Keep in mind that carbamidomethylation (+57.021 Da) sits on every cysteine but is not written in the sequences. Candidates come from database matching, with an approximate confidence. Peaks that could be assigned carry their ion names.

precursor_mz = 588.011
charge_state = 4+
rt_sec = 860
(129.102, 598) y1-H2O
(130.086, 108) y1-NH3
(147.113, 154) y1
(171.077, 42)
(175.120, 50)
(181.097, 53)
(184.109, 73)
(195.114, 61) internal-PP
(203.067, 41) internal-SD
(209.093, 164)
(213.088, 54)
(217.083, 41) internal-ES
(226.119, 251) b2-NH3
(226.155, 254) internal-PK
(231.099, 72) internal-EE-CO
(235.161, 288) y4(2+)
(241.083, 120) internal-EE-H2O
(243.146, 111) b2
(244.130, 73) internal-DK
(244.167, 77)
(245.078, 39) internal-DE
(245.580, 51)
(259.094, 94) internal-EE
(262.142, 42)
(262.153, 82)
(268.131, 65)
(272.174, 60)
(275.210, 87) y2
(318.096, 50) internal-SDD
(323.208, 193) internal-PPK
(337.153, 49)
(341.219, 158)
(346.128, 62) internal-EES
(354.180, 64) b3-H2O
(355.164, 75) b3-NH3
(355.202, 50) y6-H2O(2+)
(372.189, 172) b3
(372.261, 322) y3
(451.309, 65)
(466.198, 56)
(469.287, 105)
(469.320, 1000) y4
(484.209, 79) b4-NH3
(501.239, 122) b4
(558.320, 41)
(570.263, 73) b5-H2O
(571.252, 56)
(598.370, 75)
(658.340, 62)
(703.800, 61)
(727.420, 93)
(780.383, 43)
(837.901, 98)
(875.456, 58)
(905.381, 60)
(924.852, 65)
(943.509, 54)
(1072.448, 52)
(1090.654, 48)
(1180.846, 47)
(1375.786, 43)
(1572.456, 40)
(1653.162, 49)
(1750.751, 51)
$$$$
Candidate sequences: {"NKEESSDDEDKESEEEPPKK": "high"}
Mods: none; Elemental formula: C94H149N25O45; Explained intensity: 67%; Backbone bonds with an ion: 7 of 19; Protein's organism: Homo sapiens

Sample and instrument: The sample originates from Homo sapiens. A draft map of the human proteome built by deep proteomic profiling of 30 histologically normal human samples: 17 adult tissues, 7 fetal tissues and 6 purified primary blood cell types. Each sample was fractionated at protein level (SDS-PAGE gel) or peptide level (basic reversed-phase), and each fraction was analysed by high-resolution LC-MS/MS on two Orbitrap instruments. The enzyme used for digestion was trypsin. The spectra were recorded with HCD fragmentation.